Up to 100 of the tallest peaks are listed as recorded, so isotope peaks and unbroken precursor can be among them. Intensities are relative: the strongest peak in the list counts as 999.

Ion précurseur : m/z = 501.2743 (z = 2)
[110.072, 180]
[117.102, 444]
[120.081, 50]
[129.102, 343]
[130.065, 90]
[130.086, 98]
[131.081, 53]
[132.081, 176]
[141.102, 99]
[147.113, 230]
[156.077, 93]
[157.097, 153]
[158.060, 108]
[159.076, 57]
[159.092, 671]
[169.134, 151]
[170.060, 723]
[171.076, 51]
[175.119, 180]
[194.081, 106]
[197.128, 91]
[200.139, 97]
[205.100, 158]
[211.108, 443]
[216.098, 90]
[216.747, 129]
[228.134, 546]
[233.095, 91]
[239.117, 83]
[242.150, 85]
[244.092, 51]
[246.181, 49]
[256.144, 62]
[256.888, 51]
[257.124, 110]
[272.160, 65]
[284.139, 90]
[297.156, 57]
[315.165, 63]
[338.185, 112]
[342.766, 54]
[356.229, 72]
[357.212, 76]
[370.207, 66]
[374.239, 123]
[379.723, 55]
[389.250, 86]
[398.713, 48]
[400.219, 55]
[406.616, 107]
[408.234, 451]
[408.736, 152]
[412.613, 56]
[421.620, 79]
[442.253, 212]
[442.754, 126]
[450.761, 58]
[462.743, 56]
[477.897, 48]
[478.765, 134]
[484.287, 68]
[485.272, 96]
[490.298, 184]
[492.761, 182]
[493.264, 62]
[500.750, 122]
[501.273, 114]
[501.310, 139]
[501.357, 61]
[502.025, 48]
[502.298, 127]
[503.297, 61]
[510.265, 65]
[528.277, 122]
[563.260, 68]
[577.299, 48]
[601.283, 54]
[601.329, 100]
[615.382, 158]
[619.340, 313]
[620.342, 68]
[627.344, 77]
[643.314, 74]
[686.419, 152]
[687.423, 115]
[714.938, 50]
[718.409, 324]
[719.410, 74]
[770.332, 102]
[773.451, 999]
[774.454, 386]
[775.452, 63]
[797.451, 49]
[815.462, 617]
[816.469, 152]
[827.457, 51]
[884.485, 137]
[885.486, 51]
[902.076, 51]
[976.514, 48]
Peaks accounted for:
ion	m/z
y1	147.113
y2	389.250
y3	490.298
y4	619.340
y5	718.409
y6	815.462
y6 2+	408.234
b2	284.139
y1-H2O	129.102
y1-NH3	130.086
y4-H2O	601.329
y6-H2O	797.451
a2	256.144
prec-NH3 2+	492.761
prec 2+	501.273
imm W	159.092
y6 2+ iso1	408.736
prec-NH3 2+ iso1	493.264
y4 iso1	620.342
y5 iso1	719.410
y6 iso1	816.469
Interpretation: WPVETK[GG]K (confidence 99%)
Monoisotopic mass: 1000.5342 Da
Intensity explained: 30%
Bonds covered: 6 of 6
From protein: stearoyl-CoA 9-desaturase (A0A0F7SQH3)
Location: 370-376
Organism: Phaffia rhodozyma

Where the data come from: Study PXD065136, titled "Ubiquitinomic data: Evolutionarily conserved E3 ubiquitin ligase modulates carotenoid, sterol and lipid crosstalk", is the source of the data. The sample under study is from Phaffia rhodozyma. Cleaved with trypsin. MS instrument: Q Exactive HF-X | fragmentation: HCD.